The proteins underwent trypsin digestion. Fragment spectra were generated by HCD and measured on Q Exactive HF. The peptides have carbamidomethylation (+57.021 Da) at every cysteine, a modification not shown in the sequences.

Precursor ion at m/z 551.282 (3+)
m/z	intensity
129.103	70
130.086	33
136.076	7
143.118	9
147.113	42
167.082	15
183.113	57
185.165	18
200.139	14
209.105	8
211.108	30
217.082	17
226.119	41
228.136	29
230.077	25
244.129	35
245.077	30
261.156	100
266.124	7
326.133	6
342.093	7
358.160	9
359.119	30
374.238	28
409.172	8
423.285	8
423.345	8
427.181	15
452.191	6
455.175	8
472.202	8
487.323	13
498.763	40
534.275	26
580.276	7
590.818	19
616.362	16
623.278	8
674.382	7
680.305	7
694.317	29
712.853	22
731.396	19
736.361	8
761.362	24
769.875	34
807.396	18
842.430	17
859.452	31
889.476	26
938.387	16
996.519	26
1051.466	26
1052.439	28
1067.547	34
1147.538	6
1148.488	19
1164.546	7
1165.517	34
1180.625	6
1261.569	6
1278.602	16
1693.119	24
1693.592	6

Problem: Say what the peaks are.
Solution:
147.11 y1 +K
261.16 y2 +N
374.24 y3 +I
487.32 y4 +L
616.36 y5 +E
731.40 y6 +D
859.45 y7 +Q
996.52 y8 +H
498.76 y8^2
1067.55 y9 +A
534.28 y9^2
1180.63 y10 +I
590.82 y10^2
712.85 y12^2 +DE
769.88 y13^2 +N
228.14 b2 +LN
472.20 b4 +DE
1165.52 b10
1278.60 b11 +L
129.10 y1-H2O
130.09 y1-NH3
244.13 y2-NH3
842.43 y7-NH3
761.36 y13-NH3^2
211.11 b2-NH3
326.13 b3-NH3
455.18 b4-NH3
1148.49 b10-NH3
1261.57 b11-NH3
200.14 a2
209.11 AH internal
217.08 DE-CO internal
230.08 ND internal
245.08 DE internal
266.12 HQ internal
358.16 DEI internal
359.12 NDE internal
452.19 AHQD internal

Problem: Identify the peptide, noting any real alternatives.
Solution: LNDEIAHQDELINK
ID confidence: 0.99